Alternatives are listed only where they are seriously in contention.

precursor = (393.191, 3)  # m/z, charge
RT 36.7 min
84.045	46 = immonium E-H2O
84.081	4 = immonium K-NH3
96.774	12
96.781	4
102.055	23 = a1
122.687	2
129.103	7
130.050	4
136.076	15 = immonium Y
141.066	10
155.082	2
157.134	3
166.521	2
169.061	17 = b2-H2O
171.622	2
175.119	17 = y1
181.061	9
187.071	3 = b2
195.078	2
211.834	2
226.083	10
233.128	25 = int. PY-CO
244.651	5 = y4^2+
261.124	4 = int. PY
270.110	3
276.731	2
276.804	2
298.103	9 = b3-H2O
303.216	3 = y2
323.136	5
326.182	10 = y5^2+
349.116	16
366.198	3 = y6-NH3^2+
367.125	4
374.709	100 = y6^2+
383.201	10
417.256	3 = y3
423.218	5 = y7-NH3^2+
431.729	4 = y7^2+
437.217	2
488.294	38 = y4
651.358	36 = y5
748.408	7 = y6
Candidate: EGENPYANKR - 0.99
Molecular formula: C49H76N16O18 | Monoisotopic mass: 1176.5523 Da | Matched intensity: 76% | Bond coverage: 8 of 9 | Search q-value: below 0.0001 | Protein: GTPase Der (der, P0A6P6) | Position in protein: 459-468 | Taxon: Escherichia coli | Neutral mass: 1176.551 Da | Order not shown by the fragments: E1-G2

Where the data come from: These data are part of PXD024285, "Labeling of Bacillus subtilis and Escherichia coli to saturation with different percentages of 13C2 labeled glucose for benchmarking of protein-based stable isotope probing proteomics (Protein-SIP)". The study covers Escherichia coli and Bacillus subtilis subsp. subtilis 6051-HGW. Sample conditions: strain: K12; material: cells; medium: M9 minimal medium with glucose; treatment: glucose-2-13C labeling; dose: 0% 13C2 glucose (natural abundance). Protein digestion was performed with trypsin. Spectra were recorded on Q Exactive Plus using HCD fragmentation.